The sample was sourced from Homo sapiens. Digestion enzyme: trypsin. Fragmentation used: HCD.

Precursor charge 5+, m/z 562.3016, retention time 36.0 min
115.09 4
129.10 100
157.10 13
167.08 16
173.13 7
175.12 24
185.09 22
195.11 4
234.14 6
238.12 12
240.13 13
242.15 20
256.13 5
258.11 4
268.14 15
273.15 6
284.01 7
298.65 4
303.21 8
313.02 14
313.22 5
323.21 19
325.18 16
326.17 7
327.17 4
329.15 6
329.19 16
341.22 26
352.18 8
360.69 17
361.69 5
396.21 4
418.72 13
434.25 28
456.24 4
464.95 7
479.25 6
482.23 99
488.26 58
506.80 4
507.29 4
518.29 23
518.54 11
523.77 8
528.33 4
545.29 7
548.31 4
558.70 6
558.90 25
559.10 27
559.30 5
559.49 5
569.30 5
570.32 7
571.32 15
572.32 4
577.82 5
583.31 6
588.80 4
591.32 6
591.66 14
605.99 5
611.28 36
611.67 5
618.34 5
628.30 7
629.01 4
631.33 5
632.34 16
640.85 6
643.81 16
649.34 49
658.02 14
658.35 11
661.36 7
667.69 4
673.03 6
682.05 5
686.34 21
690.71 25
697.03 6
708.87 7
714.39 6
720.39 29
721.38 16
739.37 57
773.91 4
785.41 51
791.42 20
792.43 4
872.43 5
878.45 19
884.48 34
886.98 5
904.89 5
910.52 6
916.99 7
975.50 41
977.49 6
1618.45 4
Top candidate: (-17.03)-QRVDEKPSLGAVKLQEAPSAASQMKR
Assignment confidence: 0.99
Modified residues: cyclisation to pyroglutamate on the N-terminus
Elemental formula: C119H203N37O39S
Calculated monoisotopic mass: 2806.4760 Da
Bonds covered: 19 of 25
Protein: Protein PRRC2B (PRRC2B, Q5JSZ5)
What each peak is:
mz,ion
175.12,y1
303.21,y2
434.25,y3
649.34,y5
325.18,y5++
720.39,y6
360.69,y6++
791.42,y7
396.21,y7++
878.45,y8
975.50,y9
488.26,y9++
523.77,y10++
708.87,y13++
572.32,y16+++
591.32,y17+++
629.01,y18+++
658.02,y19+++
268.14,b2
482.23,b4
611.28,b5
739.37,b6
418.72,b7++
632.34,b12++
916.99,b17++
611.67,b17+++
673.03,b19+++
545.29,y4-NH3
273.15,y4-NH3++
631.33,y5-H2O
352.18,y6-NH3++
479.25,y9-H2O++
643.81,y12-NH3++
558.70,p-H2O^5
558.90,p-NH3^5
157.10,int. PS-CO
167.08,int. PS-H2O
185.09,int. PS
238.12,int. APS-H2O
242.15,int. LQ
256.13,int. APS
258.11,int. QE
327.17,int. APSA
329.15,int. QEA
341.22,int. LGAV
559.10,p-NH3^5 M+1
559.30,p-NH3^5 M+2